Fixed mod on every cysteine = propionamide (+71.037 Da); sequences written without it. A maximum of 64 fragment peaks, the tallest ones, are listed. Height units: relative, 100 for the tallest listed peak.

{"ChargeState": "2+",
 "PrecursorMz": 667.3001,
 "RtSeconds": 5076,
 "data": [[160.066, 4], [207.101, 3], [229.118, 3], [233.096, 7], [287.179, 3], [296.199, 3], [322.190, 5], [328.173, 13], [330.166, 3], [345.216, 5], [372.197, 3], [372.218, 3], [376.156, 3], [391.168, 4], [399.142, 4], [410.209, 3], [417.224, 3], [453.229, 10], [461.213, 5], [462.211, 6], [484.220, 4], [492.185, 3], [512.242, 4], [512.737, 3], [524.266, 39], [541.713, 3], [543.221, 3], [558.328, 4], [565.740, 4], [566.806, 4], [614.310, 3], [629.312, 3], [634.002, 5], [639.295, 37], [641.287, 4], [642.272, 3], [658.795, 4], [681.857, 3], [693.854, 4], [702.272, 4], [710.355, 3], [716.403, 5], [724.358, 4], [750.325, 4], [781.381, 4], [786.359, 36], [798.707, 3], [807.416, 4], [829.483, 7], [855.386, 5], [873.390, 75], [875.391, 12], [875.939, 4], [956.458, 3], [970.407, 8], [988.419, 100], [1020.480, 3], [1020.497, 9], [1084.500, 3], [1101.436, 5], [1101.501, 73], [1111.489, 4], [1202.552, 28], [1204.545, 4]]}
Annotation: [(322.190, "y2"), (453.229, "y3"), (524.266, "y4"), (639.295, "y5"), (786.359, "y6"), (873.390, "y7"), (988.419, "y8"), (1101.501, "y9"), (1202.552, "y10"), (233.096, "b2"), (461.213, "b4"), (855.386, "y7-18"), (970.407, "y8-18"), (328.173, "b3-18"), (658.795, "prec-17^2"), (229.118, "internal LD"), (330.166, "internal TLD")]
Sequence: MTLDSFDAMFR, near certain
Monoisotopic mass: 1332.5842 Da; Precursor error: +1.1 ppm; Matched intensity: 70%; Taxon: Homo sapiens; Observed mass: 1332.586 Da; Cleavage: one end was not made by the enzyme; Order not fixed by the main ion series: F10-R11

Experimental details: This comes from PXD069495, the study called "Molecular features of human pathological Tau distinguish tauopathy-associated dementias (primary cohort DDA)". Biological source: Homo sapiens. Proteolytic enzyme: trypsin. Measurements were performed with timsTOF Pro as the instrument.